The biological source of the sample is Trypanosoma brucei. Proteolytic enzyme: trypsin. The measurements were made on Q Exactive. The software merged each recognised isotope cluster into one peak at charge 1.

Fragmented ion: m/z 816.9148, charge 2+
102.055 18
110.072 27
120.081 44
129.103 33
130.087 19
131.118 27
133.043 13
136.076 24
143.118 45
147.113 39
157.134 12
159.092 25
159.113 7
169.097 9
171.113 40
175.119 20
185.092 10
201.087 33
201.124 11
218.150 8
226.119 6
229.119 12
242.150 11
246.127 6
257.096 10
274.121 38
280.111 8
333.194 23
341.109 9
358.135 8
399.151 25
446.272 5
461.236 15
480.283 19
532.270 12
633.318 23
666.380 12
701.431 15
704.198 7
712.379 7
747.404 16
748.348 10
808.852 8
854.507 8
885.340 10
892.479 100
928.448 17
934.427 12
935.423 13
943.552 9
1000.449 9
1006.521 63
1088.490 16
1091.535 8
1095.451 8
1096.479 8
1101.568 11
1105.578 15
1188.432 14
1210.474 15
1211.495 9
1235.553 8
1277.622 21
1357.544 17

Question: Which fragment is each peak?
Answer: 147.113 y1 +K; 480.283 y4 +YGI; 666.380 y6 +SV; 892.479 y8 +PE; 1006.521 y9 +N; 171.113 b2 +GI; 242.150 b3 +A; 129.103 y1-H2O; 130.087 y1-NH3; 143.118 a2; 358.135 internal-ANGD; 102.055 immonium E; 136.076 immonium Y

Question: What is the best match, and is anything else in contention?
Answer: GIANGDVNPESVYGIK
Reliability: 0.99